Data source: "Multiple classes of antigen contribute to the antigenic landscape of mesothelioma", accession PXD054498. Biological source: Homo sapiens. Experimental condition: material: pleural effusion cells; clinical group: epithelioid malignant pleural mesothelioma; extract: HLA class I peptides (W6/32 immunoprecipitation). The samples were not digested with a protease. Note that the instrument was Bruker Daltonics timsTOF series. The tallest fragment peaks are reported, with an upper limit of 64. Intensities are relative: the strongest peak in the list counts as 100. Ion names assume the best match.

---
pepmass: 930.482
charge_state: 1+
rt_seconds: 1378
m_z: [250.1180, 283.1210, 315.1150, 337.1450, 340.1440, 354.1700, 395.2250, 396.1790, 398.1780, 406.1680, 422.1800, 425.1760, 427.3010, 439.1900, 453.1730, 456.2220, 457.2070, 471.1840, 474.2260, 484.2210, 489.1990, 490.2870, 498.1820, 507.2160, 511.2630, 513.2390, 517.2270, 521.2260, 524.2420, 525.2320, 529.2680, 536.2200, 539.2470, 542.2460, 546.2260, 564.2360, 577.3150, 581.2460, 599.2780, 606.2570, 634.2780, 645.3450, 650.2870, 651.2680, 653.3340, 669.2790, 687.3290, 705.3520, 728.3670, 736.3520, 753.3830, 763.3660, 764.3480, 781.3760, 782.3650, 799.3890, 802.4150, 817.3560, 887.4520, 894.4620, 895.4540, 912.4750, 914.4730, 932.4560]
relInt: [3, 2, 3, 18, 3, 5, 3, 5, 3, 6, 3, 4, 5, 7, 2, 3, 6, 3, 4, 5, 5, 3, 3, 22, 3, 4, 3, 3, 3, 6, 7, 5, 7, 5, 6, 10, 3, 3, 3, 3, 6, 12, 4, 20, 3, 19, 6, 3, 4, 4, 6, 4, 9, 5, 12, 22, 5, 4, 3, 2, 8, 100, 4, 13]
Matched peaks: [(490.2870, "y5"), (577.3150, "y6"), (705.3520, "y7"), (802.4150, "y8"), (354.1700, "b3"), (542.2460, "b5"), (599.2780, "b6"), (799.3890, "b8"), (524.2420, "b5-H2O"), (525.2320, "b5-NH3"), (581.2460, "b6-H2O"), (669.2790, "b7-NH3"), (781.3760, "b8-H2O"), (782.3650, "b8-NH3"), (912.4750, "precursor-H2O")]
Top hit: QPQSTGSLL
Estimated confidence: 0.99
Chemical formula: C39H67N11O15
Share of listed intensity explained: 41%
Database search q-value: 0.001
Protein: RNA polymerase II elongation factor ELL (ELL, P55199)